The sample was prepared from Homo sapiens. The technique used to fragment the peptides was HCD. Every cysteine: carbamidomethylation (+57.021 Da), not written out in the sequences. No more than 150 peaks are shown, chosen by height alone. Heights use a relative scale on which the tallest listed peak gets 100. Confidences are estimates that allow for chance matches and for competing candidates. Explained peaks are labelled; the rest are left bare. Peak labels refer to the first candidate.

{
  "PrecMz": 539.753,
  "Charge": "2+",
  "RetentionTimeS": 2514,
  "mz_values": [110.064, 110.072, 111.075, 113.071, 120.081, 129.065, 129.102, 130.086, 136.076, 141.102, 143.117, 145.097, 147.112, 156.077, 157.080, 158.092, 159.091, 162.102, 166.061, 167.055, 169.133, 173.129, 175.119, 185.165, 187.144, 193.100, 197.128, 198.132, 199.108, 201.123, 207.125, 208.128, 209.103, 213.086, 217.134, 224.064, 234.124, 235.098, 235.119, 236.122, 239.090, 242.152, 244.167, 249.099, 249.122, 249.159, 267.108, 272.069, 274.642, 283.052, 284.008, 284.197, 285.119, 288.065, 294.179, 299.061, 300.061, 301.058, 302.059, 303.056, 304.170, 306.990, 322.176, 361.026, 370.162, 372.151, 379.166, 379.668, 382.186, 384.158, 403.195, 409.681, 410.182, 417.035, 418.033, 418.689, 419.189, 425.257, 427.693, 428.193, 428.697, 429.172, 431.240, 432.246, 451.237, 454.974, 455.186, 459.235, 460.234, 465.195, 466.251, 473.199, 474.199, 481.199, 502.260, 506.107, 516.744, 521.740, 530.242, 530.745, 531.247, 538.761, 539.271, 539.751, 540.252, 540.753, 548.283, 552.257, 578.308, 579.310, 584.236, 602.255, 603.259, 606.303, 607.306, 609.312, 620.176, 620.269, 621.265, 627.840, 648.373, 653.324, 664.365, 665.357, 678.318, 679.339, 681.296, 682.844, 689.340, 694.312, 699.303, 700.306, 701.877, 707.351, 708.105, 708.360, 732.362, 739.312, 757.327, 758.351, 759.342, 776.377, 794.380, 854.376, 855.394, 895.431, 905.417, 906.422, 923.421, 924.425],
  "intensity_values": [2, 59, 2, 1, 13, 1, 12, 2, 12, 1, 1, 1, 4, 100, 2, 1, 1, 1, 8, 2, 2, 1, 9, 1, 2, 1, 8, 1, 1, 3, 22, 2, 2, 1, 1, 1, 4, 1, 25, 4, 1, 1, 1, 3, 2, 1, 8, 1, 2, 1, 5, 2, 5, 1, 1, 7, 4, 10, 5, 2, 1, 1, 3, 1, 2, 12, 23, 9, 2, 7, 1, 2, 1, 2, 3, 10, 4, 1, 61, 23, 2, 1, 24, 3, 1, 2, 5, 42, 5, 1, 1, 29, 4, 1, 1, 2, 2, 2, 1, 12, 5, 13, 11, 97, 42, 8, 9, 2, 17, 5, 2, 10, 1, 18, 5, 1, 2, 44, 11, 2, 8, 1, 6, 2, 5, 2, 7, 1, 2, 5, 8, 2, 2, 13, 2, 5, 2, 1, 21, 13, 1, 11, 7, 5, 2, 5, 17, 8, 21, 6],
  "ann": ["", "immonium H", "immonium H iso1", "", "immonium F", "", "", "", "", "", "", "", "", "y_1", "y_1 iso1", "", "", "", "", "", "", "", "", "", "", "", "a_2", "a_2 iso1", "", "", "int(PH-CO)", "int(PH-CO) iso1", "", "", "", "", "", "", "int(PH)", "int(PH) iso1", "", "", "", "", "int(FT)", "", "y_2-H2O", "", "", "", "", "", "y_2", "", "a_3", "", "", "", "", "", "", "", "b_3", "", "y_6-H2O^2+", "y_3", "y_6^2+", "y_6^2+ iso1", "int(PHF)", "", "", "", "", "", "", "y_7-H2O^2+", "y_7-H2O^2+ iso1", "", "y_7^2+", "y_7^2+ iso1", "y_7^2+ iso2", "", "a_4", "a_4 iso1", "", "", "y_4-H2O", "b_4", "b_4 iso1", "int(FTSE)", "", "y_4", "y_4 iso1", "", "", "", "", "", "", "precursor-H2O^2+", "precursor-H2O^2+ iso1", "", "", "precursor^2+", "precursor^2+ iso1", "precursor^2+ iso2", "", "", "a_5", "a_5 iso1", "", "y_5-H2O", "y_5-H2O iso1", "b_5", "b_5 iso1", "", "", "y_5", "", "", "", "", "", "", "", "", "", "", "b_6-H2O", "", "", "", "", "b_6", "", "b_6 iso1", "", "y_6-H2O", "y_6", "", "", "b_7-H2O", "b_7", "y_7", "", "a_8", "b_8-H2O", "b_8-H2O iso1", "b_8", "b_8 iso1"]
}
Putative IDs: {"(pyro)-QLPHFTSEH": "confident, 99%"}
PTMs: cyclisation to pyroglutamate on the N-terminus
Chemical formula: C49H67N13O15
Intensity explained: 76%
Taxon: Homo sapiens
Measured neutral mass: 1077.491 Da
Order not shown by the fragments: Q1-L2